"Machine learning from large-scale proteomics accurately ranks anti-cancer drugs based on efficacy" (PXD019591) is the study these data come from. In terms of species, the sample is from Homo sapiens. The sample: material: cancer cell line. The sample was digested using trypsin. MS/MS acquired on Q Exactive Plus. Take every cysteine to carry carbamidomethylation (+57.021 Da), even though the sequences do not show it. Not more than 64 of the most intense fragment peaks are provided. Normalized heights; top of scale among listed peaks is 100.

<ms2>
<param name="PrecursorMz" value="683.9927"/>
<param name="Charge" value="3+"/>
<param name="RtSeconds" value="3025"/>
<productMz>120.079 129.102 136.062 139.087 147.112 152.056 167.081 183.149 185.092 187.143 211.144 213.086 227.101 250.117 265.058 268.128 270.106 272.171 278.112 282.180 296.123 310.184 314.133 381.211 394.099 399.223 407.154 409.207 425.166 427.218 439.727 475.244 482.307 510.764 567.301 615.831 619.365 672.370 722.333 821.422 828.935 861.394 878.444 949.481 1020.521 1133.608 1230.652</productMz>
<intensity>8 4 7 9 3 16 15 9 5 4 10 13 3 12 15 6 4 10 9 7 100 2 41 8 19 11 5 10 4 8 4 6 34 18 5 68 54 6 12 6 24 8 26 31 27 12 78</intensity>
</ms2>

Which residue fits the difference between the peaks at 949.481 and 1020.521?
For a gap of 71.040, the match is alanine (A), with residue mass 71.037.

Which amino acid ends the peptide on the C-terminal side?
Arginine [R].

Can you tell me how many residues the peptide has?
Residue count: 19.

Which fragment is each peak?
y2 at 272.171, y4 at 482.307, y5 at 619.365, y5^2+ at 310.184, y7 at 821.422, y8 at 878.444, y8^2+ at 439.727, y9 at 949.481, y9^2+ at 475.244, y10 at 1020.521, y10^2+ at 510.764, y11 at 1133.608, y11^2+ at 567.301, y12 at 1230.652, y12^2+ at 615.831, y13^2+ at 672.370, y16^2+ at 828.935, b2 at 265.058, b3 at 394.099, b2-H3PO4 at 167.081, b3-H3PO4 at 296.123, b7-H3PO4 at 722.333, int(LP-CO) at 183.149, int(PD-CO) at 185.092, int(LP) at 211.144, int(PD) at 213.086, int(PE) at 227.101, int(PLA) at 282.180, int(PDT) at 314.133, int(PDTL) at 427.218

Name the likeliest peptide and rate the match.
1. S[+79.9663]PEPDTLPLAAGSDHPLPR, probability 99%

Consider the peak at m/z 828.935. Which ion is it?
What appears at m/z 828.935 is y16^2+, namely the last 16 residues (PDTLPLAAGSDHPLPR), charge 2+.

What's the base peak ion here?
The ion b3-H3PO4 accounts for m/z 296.123: the first 3 residues (SPE), charge 1+ after loss of phosphoric acid.

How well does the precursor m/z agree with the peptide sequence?
The mass error is -0.3 ppm, as the calculated m/z is 683.9929.